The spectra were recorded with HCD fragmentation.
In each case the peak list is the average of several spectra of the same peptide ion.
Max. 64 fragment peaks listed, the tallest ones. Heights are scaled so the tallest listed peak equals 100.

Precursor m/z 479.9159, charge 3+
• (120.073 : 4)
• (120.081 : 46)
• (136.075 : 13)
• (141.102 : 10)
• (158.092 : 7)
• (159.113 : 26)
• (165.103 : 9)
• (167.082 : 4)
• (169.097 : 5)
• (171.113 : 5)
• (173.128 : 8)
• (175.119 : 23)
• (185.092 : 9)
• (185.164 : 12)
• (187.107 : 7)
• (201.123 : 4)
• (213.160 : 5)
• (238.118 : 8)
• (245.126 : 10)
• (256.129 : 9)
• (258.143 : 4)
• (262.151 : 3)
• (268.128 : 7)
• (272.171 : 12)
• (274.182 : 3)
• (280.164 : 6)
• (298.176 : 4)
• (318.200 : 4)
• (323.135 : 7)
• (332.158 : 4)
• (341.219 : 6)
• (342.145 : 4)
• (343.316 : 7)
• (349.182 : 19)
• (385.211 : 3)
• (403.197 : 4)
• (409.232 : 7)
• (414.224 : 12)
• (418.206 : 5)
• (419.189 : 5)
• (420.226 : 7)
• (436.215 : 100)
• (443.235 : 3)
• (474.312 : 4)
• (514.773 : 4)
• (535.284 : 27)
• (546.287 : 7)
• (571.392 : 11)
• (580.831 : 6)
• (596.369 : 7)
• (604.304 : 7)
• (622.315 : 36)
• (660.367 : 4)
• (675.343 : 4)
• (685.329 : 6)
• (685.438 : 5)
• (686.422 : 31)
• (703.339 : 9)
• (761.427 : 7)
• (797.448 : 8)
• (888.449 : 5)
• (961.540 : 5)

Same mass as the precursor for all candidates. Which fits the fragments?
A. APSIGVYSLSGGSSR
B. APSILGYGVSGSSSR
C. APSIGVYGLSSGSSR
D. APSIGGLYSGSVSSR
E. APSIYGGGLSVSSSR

Answer: E
The number of matched b and y ions is 7 for A, 7 for B, 6 for C, 6 for D and 9 for E.

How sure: 0.99
Fragment assignments: 136.075 immonium Y, 141.102 a2, 158.092 y1-NH3, 159.113 int(SV-CO), 167.082 int(PS-H2O), 169.097 b2, 171.113 int(GL), 173.128 int(SI-CO), 175.119 y1, 185.092 int(PS), 187.107 int(SV), 201.123 int(SI), 238.118 b3-H2O, 245.126 y2-NH3, 256.129 b3, 258.143 int(GLS), 262.151 y2, 280.164 int(PSI-H2O), 298.176 int(PSI), 332.158 y3-NH3, 349.182 y3, 418.206 y4-H2O, 419.189 y4-NH3, 436.215 y4, 535.284 y5, 604.304 y6-H2O, 622.315 y6, 675.343 y14-NH3++, 685.329 b8-H2O, 703.339 b8, 888.449 y10-H2O